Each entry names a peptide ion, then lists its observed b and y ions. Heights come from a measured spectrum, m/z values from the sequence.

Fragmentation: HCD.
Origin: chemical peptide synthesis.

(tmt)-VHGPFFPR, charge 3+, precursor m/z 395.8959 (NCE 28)
175.119 12 y_1
233.652 100 b_2++
262.163 37 b_3++
272.172 32 y_2
283.658 2 y_4++
310.690 12 b_4++
329.239 67 b_1
332.184 62 y_5++
360.695 12 y_6++
384.224 16 b_5++
419.240 63 y_3
429.224 5 y_7++
457.758 3 b_6++
466.298 53 b_2
523.319 58 b_3
566.309 91 y_4
663.361 44 y_5
720.383 23 y_6
767.440 1 b_5

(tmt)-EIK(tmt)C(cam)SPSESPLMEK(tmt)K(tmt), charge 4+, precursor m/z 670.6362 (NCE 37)
359.213 39 b_1
367.270 32 y_2++
376.276 46 y_1
415.281 21 b_3++
431.792 14 y_3++
472.297 21 b_2
495.296 43 b_4++
497.312 29 y_4++
538.812 96 b_5++
553.854 11 y_5++
587.339 4 b_6++
602.380 75 y_6++
630.855 32 b_7++
645.896 50 y_7++
695.376 75 b_8++
710.418 25 y_8++
733.534 14 y_2
736.749 25 y_13+++
738.892 82 b_9++
753.934 25 y_9++
768.756 11 b_14+++
774.444 29 y_14+++
787.418 7 b_10++
802.460 100 y_10++
843.960 32 b_11++
845.976 21 y_11++
862.576 14 y_3
909.481 7 b_12++
925.991 21 y_12++
974.002 11 b_13++
993.617 21 y_4
1076.617 7 b_5
1203.754 14 y_6
1290.786 7 y_7
1389.745 7 b_8
1476.777 7 b_9
1603.913 4 y_10

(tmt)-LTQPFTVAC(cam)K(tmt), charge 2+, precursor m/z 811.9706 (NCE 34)
343.254 75 b_1
376.276 29 y_1
444.302 56 b_2
526.294 4 y_7++
536.306 34 y_2
572.361 100 b_3
607.344 52 y_3
669.413 4 b_4
706.412 19 y_4
807.460 22 y_5
816.482 11 b_5
917.529 12 b_6
954.528 7 y_6
1016.598 10 b_7
1051.581 79 y_7
1087.635 7 b_8
1179.639 8 y_8
1247.666 3 b_9
1280.687 18 y_9

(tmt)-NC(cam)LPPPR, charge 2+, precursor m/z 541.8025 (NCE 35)
175.119 45 y_1
272.172 6 y_2
344.213 15 b_1
369.224 10 y_3
466.277 53 y_4
504.244 69 b_2
579.361 10 y_5
617.328 100 b_3
714.381 16 b_4
739.392 14 y_6
811.433 2 b_5